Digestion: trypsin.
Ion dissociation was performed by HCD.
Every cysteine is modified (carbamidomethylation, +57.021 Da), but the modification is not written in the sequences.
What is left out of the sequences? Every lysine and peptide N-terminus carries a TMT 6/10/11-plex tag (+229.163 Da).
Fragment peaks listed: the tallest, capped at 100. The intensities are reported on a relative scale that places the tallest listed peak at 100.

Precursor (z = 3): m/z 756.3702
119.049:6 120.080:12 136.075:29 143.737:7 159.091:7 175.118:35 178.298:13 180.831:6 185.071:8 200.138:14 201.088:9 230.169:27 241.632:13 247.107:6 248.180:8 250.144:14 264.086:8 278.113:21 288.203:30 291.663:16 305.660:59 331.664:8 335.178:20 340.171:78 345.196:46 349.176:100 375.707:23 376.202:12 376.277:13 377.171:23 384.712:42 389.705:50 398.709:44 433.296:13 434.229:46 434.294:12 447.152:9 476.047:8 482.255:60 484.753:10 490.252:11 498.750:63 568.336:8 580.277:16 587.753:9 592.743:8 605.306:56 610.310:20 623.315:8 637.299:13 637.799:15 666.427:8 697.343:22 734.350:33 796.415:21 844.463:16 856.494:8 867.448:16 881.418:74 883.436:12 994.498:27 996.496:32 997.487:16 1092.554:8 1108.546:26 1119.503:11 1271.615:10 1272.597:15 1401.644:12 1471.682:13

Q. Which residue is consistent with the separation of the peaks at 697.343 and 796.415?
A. The gap comes to 99.072. The residue that fits is valine (V), residue mass 99.068.

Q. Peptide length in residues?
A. Residue count: 17.

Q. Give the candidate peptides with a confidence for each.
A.
1. N[Deamidated]HQSVAEYNIFEGMELR, firm

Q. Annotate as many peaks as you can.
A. [(175.118, "y1"), (288.203, "y2"), (605.306, "y5"), (734.350, "y6"), (881.418, "y7"), (994.498, "y8"), (1108.546, "y9"), (1271.615, "y10"), (1471.682, "y12"), (345.196, "b1"), (482.255, "b2"), (241.632, "b2^2"), (610.310, "b3"), (305.660, "b3^2"), (697.343, "b4"), (349.176, "b4^2"), (796.415, "b5"), (398.709, "b5^2"), (867.448, "b6"), (434.229, "b6^2"), (996.496, "b7"), (498.750, "b7^2"), (580.277, "b8^2"), (637.299, "b9^2"), (340.171, "b4-18^2"), (389.705, "b5-18^2"), (201.088, "internal AE"), (278.113, "internal YN"), (447.152, "internal EGME"), (120.080, "Imm-F"), (136.075, "Imm-Y"), (230.169, "intact tag"), (637.799, "b9^2 13C")]

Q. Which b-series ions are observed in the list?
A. b1, b2, b3, b4, b5, b6, b7, b8 and b9.

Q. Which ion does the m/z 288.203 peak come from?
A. The signal at m/z 288.203 corresponds to y2, namely the last 2 residues (LR), charge 1+.

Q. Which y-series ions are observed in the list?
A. y1, y2, y5, y6, y7, y8, y9, y10 and y12.